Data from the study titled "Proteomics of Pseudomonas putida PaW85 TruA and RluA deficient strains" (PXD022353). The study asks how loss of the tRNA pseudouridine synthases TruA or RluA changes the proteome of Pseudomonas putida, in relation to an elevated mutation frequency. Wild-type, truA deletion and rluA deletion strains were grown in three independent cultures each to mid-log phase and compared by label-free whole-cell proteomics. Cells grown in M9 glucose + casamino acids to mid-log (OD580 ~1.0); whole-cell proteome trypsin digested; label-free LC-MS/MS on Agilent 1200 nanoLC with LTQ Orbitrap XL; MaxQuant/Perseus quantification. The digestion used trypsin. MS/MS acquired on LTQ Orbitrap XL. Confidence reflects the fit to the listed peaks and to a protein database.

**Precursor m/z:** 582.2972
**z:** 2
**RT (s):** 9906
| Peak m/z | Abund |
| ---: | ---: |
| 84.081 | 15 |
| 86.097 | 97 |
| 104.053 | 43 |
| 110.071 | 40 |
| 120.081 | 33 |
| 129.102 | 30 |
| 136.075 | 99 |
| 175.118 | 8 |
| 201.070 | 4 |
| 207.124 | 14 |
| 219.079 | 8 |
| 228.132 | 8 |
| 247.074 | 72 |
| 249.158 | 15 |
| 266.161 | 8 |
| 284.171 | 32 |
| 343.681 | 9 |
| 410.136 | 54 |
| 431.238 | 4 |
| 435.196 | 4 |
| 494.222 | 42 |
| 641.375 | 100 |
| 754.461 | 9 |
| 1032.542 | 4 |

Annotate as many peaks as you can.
{"284.171": "y2 +HK", "431.238": "y3 +F", "641.375": "y5 +PL", "754.461": "y6 +L", "1032.542": "y8 +DY", "247.074": "b2 +MD", "410.136": "b3 +Y", "129.102": "y1-H2O", "266.161": "y2-H2O", "219.079": "a2", "84.081": "K-NH3 immonium", "86.097": "L/I immonium", "104.053": "M immonium", "110.071": "H immonium", "120.081": "F immonium", "136.075": "Y immonium"}

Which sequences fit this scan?
MDYLPLFHK
Reliability: 99%
Close rivals: none close

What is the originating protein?
Siroheme synthase (cysG, Q88FT3), residues 1 to 9.

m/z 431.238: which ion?
The peak at m/z 431.238 is assigned to y3, which represents the last 3 residues (FHK), charge 1+.

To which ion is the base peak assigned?
The ion at m/z 641.375 is y5, corresponding to the last 5 residues (PLFHK), charge 1+.